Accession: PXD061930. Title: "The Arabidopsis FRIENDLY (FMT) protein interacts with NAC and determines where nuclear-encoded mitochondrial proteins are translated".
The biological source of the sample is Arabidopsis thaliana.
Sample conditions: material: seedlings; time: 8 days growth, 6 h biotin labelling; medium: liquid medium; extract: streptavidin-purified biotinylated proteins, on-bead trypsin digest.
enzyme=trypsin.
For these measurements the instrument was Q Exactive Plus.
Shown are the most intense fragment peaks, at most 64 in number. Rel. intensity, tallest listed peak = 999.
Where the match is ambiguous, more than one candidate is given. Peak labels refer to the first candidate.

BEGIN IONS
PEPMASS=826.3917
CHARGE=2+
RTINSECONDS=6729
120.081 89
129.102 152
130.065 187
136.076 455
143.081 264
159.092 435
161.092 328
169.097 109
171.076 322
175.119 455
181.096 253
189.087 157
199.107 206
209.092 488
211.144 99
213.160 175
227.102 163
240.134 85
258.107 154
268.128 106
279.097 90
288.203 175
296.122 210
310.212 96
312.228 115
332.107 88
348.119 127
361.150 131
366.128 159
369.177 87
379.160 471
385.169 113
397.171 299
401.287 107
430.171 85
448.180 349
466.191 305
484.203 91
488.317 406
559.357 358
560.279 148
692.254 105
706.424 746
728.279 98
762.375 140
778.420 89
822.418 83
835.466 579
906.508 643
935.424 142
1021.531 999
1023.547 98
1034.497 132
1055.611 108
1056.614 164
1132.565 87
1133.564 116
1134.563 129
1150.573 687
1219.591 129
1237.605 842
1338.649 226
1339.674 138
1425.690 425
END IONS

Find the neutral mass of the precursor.
Subtract 1.00728 from the m/z and multiply the result by 2: 1650.769 Da.

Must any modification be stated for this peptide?
No.

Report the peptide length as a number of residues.
Residues: 15.

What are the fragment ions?
175.119: y1, 288.203: y2, 401.287: y3, 488.317: y4, 559.357: y5, 706.424: y6, 835.466: y7, 906.508: y8, 1021.531: y9, 1150.573: y10, 1237.605: y11, 1338.649: y12, 1425.690: y13, 227.102: b2, 1132.565: y10-H2O, 1219.591: y11-H2O, 209.092: b2-H2O, 296.122: b3-H2O, 397.171: b4-H2O, 484.203: b5-H2O, 728.279: b7-H2O, 199.107: a2, 161.092: internal-ST-CO, 171.076: internal-ST-H2O, 189.087: internal-ST, 332.107: internal-SED, 120.081: imm. F, 1133.564: y10-H2O M+1, 1134.563: y10-H2O M+2

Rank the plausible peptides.
EPSTSEDAEFASILR, probability 99%

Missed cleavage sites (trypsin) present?
Missed sites: 0.

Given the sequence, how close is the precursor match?
Calculation gives m/z 826.3941, hence an error of -2.9 ppm.

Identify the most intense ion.
At m/z 1021.531 the ion is y9, which denotes the last 9 residues (DAEFASILR), charge 1+.

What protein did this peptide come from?
Retinal-binding protein (TOPTELOMERE.1, F4K7W6), residues 99 to 113 (not unique: other genes encoding it, 3).